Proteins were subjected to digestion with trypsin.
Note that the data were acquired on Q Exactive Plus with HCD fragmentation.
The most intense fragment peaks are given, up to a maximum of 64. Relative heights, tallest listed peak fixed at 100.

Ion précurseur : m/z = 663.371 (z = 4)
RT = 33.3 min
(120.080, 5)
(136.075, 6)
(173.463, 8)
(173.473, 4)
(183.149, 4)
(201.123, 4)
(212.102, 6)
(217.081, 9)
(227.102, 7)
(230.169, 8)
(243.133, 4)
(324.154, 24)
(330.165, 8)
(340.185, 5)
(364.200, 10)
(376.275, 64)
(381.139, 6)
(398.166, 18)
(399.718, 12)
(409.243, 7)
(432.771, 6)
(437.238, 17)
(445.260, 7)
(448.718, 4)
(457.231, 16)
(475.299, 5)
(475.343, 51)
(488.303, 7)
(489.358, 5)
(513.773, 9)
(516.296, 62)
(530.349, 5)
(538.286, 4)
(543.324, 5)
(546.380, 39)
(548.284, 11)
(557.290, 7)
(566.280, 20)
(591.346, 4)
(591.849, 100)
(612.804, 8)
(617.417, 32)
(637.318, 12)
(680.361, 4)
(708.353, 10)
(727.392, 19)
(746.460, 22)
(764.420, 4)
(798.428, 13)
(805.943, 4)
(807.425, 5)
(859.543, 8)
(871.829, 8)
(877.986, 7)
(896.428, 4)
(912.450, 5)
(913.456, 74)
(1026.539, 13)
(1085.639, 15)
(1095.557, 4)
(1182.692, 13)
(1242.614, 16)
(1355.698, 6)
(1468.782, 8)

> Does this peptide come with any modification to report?
The answer is yes: a TMT 6/10/11-plex tag on the N-terminus and a TMT 6/10/11-plex tag on K21.

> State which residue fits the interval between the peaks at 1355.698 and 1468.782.
The spacing of 113.084 matches leucine or isoleucine (L/I), whose residue mass is 113.084.

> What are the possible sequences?
(tmt)-TNAPNADLSEILPPEIEAAVK(tmt)
Reliability: 99%

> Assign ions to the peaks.
| m/z | ion |
|---|---|
| 201.123 | internal LS |
| 212.102 | internal PN |
| 217.081 | internal SE |
| 227.102 | internal PE |
| 230.169 | cleaved tag |
| 243.133 | internal EI |
| 324.154 | internal PPE |
| 330.165 | internal LSE |
| 340.185 | internal PEI |
| 376.275 | y1+ |
| 398.166 | internal PNAD |
| 437.238 | internal LPPE |
| 445.260 | b2+ |
| 475.343 | y2+ |
| 488.303 | a3+ |
| 516.296 | b3+ |
| 543.324 | y8++ |
| 546.380 | y3+ |
| 566.280 | internal PPEIE |
| 591.849 | y9++ |
| 617.417 | y4+ |
| 637.318 | internal PPEIEA |
| 727.392 | b5+ |
| 746.460 | y5+ |
| 798.428 | b6+ |
| 859.543 | y6+ |
| 896.428 | b7-NH3+ |
| 913.456 | b7+ |
| 1026.539 | b8+ |
| 1085.639 | y8+ |
| 1095.557 | b9-H2O+ |
| 1182.692 | y9+ |
| 1242.614 | b10+ |
| 1355.698 | b11+ |
| 1468.782 | b12+ |

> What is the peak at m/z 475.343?
The peak at m/z 475.343 comes from y2+, that is, the last 2 residues (VK), charge 1+.

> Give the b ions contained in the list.
b2, b3, b5, b6, b7, b8, b10, b11 and b12.